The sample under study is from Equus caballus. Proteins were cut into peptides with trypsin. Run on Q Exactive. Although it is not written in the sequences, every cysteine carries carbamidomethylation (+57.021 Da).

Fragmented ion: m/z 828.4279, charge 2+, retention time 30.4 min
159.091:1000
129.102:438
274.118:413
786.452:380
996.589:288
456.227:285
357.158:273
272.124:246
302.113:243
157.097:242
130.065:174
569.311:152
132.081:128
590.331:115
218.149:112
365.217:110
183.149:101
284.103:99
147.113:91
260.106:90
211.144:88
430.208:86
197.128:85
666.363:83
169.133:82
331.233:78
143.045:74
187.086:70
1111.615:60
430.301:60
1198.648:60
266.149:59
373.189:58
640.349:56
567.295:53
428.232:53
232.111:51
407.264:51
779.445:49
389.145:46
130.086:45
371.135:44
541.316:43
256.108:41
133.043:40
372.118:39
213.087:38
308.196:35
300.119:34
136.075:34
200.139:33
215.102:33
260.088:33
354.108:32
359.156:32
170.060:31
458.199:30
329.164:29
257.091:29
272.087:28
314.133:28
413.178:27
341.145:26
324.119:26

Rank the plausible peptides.
GVDWSDPLPVCVIAK - 0.99

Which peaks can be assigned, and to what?
147.11 = y1+, 218.15 = y2+, 331.23 = y3+, 430.30 = y4+, 590.33 = y5+, 786.45 = y7+, 996.59 = y9+, 1111.62 = y10+, 1198.65 = y11+, 157.10 = b2+, 272.12 = b3+, 458.20 = b4+, 130.09 = y1-NH3+, 200.14 = y2-H2O+, 129.10 = a2+, 430.21 = a4+, 169.13 = internal PV-CO, 183.15 = internal PL-CO, 197.13 = internal PV, 211.14 = internal PL, 213.09 = internal DP, 215.10 = internal VD, 232.11 = internal VC-CO, 256.11 = internal WS-H2O, 260.11 = internal VC, 274.12 = internal WS, 300.12 = internal SDP, 302.11 = internal DW, 308.20 = internal PLP, 357.16 = internal PVC, 371.14 = internal DWS-H2O, 373.19 = internal CVI, 389.15 = internal DWS, 407.26 = internal PLPV, 456.23 = internal PVCV, 567.30 = internal PLPVC, 569.31 = internal PVCVI, 640.35 = internal PVCVIA, 666.36 = internal PLPVCV, 133.04 = immonium C(cam), 159.09 = immonium W

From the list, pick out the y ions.
y1, y2, y3, y4, y5, y7, y9, y10 and y11.

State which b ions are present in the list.
b2, b3 and b4.

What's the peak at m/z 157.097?
The ion at m/z 157.097 is b2+, corresponding to the first 2 residues (GV), charge 1+.